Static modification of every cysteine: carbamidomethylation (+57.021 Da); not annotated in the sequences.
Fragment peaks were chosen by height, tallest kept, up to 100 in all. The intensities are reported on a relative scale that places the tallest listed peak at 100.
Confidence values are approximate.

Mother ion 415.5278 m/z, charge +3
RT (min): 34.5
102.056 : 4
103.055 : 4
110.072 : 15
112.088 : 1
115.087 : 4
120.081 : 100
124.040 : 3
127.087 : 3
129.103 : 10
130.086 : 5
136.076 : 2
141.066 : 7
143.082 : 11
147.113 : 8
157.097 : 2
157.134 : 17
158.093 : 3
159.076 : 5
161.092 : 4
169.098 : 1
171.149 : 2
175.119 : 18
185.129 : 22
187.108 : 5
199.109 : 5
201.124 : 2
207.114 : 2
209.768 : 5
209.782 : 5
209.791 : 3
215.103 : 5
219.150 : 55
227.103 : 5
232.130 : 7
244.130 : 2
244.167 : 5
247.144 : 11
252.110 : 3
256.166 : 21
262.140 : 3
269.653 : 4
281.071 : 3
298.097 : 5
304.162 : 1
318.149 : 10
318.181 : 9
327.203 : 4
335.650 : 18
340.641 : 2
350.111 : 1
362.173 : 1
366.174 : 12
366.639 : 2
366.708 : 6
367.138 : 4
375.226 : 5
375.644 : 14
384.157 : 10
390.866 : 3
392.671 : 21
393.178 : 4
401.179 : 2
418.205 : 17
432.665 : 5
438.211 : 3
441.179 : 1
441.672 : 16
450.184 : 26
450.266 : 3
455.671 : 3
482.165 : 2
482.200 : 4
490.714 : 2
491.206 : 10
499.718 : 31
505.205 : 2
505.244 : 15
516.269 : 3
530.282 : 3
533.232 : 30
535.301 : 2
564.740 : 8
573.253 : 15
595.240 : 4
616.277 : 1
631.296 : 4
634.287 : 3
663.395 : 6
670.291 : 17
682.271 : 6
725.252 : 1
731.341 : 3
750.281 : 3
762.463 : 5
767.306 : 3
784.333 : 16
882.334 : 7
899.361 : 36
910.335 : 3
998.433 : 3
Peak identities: 175.119 = y1, 304.162 = y2, 418.205 = y3, 533.232 = y4, 670.291 = y5, 335.650 = y5²⁺, 784.333 = y6, 392.671 = y6²⁺, 899.361 = y7, 450.184 = y7²⁺, 998.433 = y8, 499.718 = y8²⁺, 573.253 = y9²⁺, 247.144 = b2, 158.093 = y1-NH3, 401.179 = y3-NH3, 767.306 = y6-NH3, 384.157 = y6-NH3²⁺, 882.334 = y7-NH3, 441.179 = y7-H2O²⁺, 441.672 = y7-NH3²⁺, 490.714 = y8-H2O²⁺, 491.206 = y8-NH3²⁺, 564.740 = y9-NH3²⁺, 219.150 = a2, 187.108 = internal VD-CO, 215.103 = internal VD, 252.110 = internal NH, 362.173 = internal FVD, 367.138 = internal DNH, 482.165 = internal DNHD, 110.072 = H immonium, 112.088 = R-NH3 immonium, 120.081 = F immonium
Ranking:
* VFVDNHDNQ[+0.9840]R, 0.98
PTMs: deamidation on Q9
Elemental formula: C52H77N17O19
Monoisotopic mass: 1243.5582 Da
Error: +2.7 ppm
Share of listed intensity explained: 60%
Observed mass: 1243.562 Da

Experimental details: This one is from Homo sapiens. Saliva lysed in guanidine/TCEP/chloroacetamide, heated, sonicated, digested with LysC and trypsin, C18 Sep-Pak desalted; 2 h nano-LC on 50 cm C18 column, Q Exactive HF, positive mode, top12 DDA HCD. Sample details: material: stimulated saliva; extract: LysC and trypsin digest; method: nano-LC C18 reversed phase, Q Exactive HF, top12 DDA HCD. Fragmented by HCD.